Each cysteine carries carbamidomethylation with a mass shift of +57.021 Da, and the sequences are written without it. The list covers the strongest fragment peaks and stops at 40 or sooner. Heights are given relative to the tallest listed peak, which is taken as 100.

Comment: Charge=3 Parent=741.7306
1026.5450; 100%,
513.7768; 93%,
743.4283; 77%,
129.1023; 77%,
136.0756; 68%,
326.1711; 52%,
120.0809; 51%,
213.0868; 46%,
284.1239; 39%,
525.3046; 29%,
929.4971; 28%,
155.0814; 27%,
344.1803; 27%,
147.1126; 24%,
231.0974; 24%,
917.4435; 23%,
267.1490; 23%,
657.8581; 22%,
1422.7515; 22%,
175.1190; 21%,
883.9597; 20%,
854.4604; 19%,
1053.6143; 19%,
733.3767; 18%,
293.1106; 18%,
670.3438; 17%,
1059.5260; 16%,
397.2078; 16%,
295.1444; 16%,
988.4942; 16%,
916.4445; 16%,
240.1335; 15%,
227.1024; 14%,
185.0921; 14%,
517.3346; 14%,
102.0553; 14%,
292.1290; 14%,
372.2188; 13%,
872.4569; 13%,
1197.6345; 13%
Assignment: ETLISEKPDLAPGEPELKEK
Reliability: confident
PTMs: none
Molecular formula: C98H163N23O35
Monoisotopic mass: 2222.1682 Da
Bond coverage: 9 of 19
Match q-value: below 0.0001
Species: Mus musculus
Ion assignments: 1026.5450 -> y9, 513.7768 -> y9++, 743.4283 -> y6, 129.1023 -> y1-H2O, 326.1711 -> b3-H2O, 213.0868 -> b2-H2O, 284.1239 -> PGE internal, 929.4971 -> y8, 155.0814 -> PG internal, 344.1803 -> b3, 147.1126 -> y1, 231.0974 -> b2, 1422.7515 -> y13, 883.9597 -> y16++, 854.4604 -> y7-H2O, 397.2078 -> PDLA internal, 227.1024 -> EP internal, 517.3346 -> y4, 102.0553 -> a1, 372.2188 -> y6++, 1197.6345 -> b11

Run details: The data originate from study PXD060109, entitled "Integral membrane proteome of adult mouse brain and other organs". Sample species: Mus musculus. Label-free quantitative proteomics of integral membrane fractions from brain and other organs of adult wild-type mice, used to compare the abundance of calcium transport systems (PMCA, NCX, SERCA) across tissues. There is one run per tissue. Sample details: genotype: wild type; material: kidney; extract: integral membrane fraction (carbonate-extracted); time: adult. The peptides result from digestion with trypsin.